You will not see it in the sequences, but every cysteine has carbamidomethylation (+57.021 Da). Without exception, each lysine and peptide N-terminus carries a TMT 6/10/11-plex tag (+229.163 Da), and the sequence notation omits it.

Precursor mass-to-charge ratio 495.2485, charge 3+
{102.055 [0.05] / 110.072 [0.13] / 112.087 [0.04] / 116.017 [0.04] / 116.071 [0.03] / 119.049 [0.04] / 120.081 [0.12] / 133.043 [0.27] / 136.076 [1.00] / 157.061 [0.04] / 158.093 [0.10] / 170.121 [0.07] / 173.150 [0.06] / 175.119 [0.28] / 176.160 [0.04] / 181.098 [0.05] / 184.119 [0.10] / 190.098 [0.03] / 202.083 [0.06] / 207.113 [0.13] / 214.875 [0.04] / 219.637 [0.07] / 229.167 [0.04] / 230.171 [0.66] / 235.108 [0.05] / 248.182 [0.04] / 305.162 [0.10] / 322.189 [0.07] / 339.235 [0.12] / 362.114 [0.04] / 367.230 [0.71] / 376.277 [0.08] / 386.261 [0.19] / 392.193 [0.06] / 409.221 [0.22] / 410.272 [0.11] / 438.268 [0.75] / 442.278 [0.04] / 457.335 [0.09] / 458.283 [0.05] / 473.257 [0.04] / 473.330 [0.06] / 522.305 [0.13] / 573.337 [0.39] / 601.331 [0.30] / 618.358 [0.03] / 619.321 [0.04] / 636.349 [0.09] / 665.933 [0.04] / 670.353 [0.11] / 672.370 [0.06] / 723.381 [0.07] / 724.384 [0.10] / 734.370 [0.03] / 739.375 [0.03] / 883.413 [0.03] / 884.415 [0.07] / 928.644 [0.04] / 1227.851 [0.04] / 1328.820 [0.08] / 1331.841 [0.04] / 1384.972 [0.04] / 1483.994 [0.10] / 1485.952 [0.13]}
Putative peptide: HAYCSNLSFR [confident]
Elemental formula: C62[13C]4H99N18[15N]O18S; Error: -0.3 ppm; Share of listed intensity explained: 75%; Bonds covered: 9 of 9; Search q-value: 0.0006; Species: Homo sapiens; Measured neutral mass: 1482.724 Da
Assignments:
{102.055 [0.05] (n/a) / 110.072 [0.13] (immonium H) / 112.087 [0.04] (immonium R-NH3) / 116.017 [0.04] (n/a) / 116.071 [0.03] (n/a) / 119.049 [0.04] (n/a) / 120.081 [0.12] (immonium F) / 133.043 [0.27] (immonium C(cam)) / 136.076 [1.00] (immonium Y) / 157.061 [0.04] (n/a) / 158.093 [0.10] (y1-NH3) / 170.121 [0.07] (n/a) / 173.150 [0.06] (n/a) / 175.119 [0.28] (y1) / 176.160 [0.04] (n/a) / 181.098 [0.05] (n/a) / 184.119 [0.10] (b1²⁺) / 190.098 [0.03] (n/a) / 202.083 [0.06] (int SN) / 207.113 [0.13] (int AY-CO) / 214.875 [0.04] (n/a) / 219.637 [0.07] (b2²⁺) / 229.167 [0.04] (n/a) / 230.171 [0.66] (tag ion) / 235.108 [0.05] (int AY) / 248.182 [0.04] (n/a) / 305.162 [0.10] (y2-NH3) / 322.189 [0.07] (y2) / 339.235 [0.12] (a1) / 362.114 [0.04] (int CSN) / 367.230 [0.71] (b1) / 376.277 [0.08] (n/a) / 386.261 [0.19] (n/a) / 392.193 [0.06] (y3-NH3) / 409.221 [0.22] (y3) / 410.272 [0.11] (a2) / 438.268 [0.75] (b2) / 442.278 [0.04] (n/a) / 457.335 [0.09] (n/a) / 458.283 [0.05] (n/a) / 473.257 [0.04] (n/a) / 473.330 [0.06] (n/a) / 522.305 [0.13] (y4) / 573.337 [0.39] (a3) / 601.331 [0.30] (b3) / 618.358 [0.03] (n/a) / 619.321 [0.04] (y5-NH3) / 636.349 [0.09] (y5) / 665.933 [0.04] (n/a) / 670.353 [0.11] (n/a) / 672.370 [0.06] (n/a) / 723.381 [0.07] (y6) / 724.384 [0.10] (n/a) / 734.370 [0.03] (n/a) / 739.375 [0.03] (n/a) / 883.413 [0.03] (y7) / 884.415 [0.07] (n/a) / 928.644 [0.04] (n/a) / 1227.851 [0.04] (n/a) / 1328.820 [0.08] (n/a) / 1331.841 [0.04] (n/a) / 1384.972 [0.04] (n/a) / 1483.994 [0.10] (n/a) / 1485.952 [0.13] (n/a)}

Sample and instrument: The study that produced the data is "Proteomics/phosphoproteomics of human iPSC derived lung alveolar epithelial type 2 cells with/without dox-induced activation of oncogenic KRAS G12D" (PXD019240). The sample comes from Homo sapiens. The protein sample was treated with trypsin for digestion. Instrument: Q Exactive HF-X. Fragments with a clear isotope pattern were recalculated as singly charged ions.